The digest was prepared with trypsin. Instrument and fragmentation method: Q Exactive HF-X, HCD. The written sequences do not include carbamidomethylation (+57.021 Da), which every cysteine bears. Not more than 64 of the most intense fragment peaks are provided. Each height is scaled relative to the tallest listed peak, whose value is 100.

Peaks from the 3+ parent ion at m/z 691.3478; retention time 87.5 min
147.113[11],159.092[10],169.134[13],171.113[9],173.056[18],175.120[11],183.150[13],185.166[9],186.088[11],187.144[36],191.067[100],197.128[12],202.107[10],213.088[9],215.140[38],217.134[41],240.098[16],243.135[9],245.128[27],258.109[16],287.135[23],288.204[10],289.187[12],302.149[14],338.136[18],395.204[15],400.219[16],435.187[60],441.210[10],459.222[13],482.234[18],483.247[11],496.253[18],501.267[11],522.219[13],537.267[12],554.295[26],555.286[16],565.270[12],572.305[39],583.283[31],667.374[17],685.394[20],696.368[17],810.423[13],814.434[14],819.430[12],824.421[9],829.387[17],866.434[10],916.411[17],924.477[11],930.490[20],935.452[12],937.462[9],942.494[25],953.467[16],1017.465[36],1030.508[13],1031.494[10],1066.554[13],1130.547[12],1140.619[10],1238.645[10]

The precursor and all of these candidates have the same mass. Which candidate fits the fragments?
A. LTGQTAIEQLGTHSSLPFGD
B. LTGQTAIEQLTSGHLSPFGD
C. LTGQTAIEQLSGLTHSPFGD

LTGQTAIEQLTSGHLSPFGD, option B. A count of matched b and y ions gives 13 for A, 16 for B and 14 for C.

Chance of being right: 99%
Ions assigned: 191.067 = y2+ | 338.136 = y3+ | 435.187 = y4+ | 522.219 = y5+ | 829.387 = y8+ | 916.411 = y9+ | 1017.465 = y10+ | 1130.547 = y11+ | 215.140 = b2+ | 400.219 = b4+ | 501.267 = b5+ | 572.305 = b6+ | 685.394 = b7+ | 814.434 = b8+ | 942.494 = b9+ | 819.430 = b16++ | 173.056 = y2-H2O+ | 197.128 = b2-H2O+ | 554.295 = b6-H2O+ | 667.374 = b7-H2O+ | 924.477 = b9-H2O+ | 810.423 = b16-H2O++ | 187.144 = a2+ | 186.088 = int(GQ) | 217.134 = int(PF-CO) | 240.098 = int(EQ-H2O) | 243.135 = int(IE) | 245.128 = int(PF) | 258.109 = int(EQ) | 287.135 = int(TGQ) | 302.149 = int(PFG) | 395.204 = int(SGHL)